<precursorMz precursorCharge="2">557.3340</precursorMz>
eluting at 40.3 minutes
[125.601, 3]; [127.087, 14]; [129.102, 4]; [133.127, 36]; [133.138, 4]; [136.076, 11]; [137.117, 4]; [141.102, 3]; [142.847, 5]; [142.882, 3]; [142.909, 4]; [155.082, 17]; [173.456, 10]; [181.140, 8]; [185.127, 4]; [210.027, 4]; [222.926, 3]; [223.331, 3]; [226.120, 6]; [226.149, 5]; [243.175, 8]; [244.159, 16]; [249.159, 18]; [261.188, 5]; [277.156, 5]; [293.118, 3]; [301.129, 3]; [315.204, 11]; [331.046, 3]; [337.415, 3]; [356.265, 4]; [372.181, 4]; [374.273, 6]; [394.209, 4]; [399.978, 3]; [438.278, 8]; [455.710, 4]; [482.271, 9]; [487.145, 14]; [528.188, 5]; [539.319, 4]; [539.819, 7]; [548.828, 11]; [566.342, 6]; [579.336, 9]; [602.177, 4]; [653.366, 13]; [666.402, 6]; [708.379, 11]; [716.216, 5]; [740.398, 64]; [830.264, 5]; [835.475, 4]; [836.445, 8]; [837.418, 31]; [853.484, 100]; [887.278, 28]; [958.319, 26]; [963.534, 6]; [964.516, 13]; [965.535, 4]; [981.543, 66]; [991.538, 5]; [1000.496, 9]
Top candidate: K[Label:2H(4)]QLSSQGTVR[Label:13C(6)]
Probability: 0.99
PTMs: a SILAC label on K1 and a heavy SILAC label on R10
Monoisotopic mass: 1112.6547 Da
Mass error: -1.1 ppm
Share of listed intensity explained: 48%
Bonds covered: 7 of 9
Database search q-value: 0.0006
Source protein: E3 ubiquitin-protein ligase makorin-2 (MKRN2, Q9H000)
Protein's organism: Homo sapiens
Precursor neutral mass: 1112.653 Da
Residues the ladder does not order: G7-V9
What each peak is:
853.484 y8
981.543 y9
740.398 y7
244.159 b2-NH3
964.516 y9-NH3
653.366 y6
548.828 prec-NH3^2+
482.271 y9-H2O^2+
181.140 y1
438.278 y4
243.175 b2-H2O
836.445 y8-NH3
374.273 b3
566.342 y5
963.534 y9-H2O
261.188 b2
356.265 b3-H2O
835.475 y8-H2O

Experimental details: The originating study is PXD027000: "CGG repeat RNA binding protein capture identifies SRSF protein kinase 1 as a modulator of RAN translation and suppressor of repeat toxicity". The sample under study is from Homo sapiens. The study captures proteins bound to CGG repeat RNA inside cells to find regulators of repeat-associated non-AUG (RAN) translation in FXTAS. HEK293T cells were SILAC-labelled, with light cells expressing a PP7-tagged AUG-nLuc control RNA, medium cells a CGG100 repeat RNA and heavy cells a GGGGCC70 repeat RNA. Tagged RNAs were pulled down via FLAG-tagged PP7 coat protein under basal conditions or after thapsigargin-induced stress, in two independent experiments. Recorded for this sample: strain: HEK293T; material: cells; extract: FLAG pull-down of PP7-tagged RNA. The enzyme used for digestion was trypsin. The mass spectrometer used was Orbitrap Fusion, with HCD as the fragmentation method.